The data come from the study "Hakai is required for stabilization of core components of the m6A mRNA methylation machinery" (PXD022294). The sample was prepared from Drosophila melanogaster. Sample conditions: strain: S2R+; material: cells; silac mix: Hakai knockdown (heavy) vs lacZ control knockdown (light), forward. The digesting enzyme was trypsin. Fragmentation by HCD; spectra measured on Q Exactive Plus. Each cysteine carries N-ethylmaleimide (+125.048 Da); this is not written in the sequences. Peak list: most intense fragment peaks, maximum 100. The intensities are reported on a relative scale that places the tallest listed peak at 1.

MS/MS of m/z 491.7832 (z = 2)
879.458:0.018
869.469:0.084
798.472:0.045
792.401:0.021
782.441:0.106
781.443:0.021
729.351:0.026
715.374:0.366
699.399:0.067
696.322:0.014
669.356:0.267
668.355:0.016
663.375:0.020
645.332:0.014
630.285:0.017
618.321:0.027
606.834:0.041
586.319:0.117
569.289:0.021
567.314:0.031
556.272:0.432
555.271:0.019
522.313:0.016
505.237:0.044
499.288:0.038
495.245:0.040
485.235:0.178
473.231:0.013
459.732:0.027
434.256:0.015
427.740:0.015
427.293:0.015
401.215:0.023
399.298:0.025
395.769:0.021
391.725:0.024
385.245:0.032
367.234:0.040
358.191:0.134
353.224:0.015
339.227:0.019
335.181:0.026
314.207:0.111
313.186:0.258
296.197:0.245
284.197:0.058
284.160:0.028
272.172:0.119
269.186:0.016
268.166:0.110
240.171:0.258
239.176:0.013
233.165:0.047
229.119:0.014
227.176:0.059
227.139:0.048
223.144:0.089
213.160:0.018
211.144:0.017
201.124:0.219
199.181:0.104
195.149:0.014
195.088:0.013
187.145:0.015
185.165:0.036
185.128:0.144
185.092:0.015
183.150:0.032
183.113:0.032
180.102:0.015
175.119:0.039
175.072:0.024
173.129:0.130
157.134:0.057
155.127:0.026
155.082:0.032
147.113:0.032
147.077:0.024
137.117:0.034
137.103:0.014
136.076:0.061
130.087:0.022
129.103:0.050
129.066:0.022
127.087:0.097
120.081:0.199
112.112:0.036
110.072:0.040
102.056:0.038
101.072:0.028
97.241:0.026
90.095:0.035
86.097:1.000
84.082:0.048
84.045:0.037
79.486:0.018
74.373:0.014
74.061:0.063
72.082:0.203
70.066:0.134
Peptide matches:
1) LSLLAGDQR[Label:13C(6)15N(4)] (confidence 99%)
Calculated monoisotopic mass: 981.5483 Da | Precursor mass error: +3.6 ppm | Cleavages seen: 7 of 8
Fragment ions: {"y1 +R[Label:13C(6)15N(4)]": 185.128, "y2 +Q": 313.186, "y4 +GD": 485.235, "y5 +A": 556.272, "y6 +L": 669.356, "y6(2+)": 335.181, "y7 +L": 782.441, "y7(2+)": 391.725, "y8 +S": 869.469, "b2 +LS": 201.124, "b3 +L": 314.207, "b4 +L": 427.293, "b2-18": 183.113, "b3-18": 296.197, "a2": 173.129, "a4": 399.298, "internal-AG": 129.066, "internal-LL-28": 199.181, "internal-LL": 227.176, "internal-SLLA": 385.245, "imm(Q-17)": 84.045, "imm(L/I)": 86.097, "imm(Q)": 101.072}